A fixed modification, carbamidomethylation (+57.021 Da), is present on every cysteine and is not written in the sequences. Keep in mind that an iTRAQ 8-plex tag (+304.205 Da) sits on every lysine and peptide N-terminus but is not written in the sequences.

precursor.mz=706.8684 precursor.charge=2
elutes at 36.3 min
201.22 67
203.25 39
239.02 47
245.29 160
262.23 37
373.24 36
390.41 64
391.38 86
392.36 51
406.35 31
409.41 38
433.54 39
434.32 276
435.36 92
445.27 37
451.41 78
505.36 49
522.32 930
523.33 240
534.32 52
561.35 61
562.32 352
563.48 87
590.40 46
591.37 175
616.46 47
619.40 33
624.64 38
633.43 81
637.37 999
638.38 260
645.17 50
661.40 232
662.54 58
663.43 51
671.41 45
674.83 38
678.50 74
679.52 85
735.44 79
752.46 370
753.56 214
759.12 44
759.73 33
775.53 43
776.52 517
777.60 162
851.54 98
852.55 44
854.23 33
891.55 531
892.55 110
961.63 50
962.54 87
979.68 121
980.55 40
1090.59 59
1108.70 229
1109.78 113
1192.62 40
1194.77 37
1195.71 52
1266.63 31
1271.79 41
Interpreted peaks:
262.23 y2
409.41 y3
522.32 y4
637.37 y5
752.46 y6
851.54 y7
979.68 y8
434.32 b1
562.32 b2
661.40 b3
776.52 b4
891.55 b5
245.29 y2-NH3
391.38 y3-H2O
505.36 y4-NH3
619.40 y5-H2O
735.44 y6-NH3
961.63 y8-H2O
962.54 y8-NH3
406.35 a1
534.32 a2
633.43 a3
435.36 b1 13C
523.33 y4 13C
563.48 b2 13C
638.38 y5 13C
662.54 b3 13C
753.56 y6 13C
777.60 b4 13C
852.55 y7 13C
892.55 b5 13C
980.55 y8 13C
Top candidate: EQVN(deam)DLFSR, probability 98%
Mods: deamidation on N4
Theoretical neutral mass: 1411.7250 Da
Error: -2.0 ppm
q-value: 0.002
Measured neutral mass: 1411.722 Da
Order taken from the database: S8-R9

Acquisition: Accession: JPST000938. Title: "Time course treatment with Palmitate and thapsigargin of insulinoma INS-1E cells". The origin of the sample is Rattus rattus. Conditions of this sample: material: INS-1E insulinoma cells; strain: INS-1E. The sample was digested using trypsin. Spectra from LTQ Orbitrap Velos, fragmentation method CID. Fragments were measured at unit resolution, so match them within 0.5 m/z.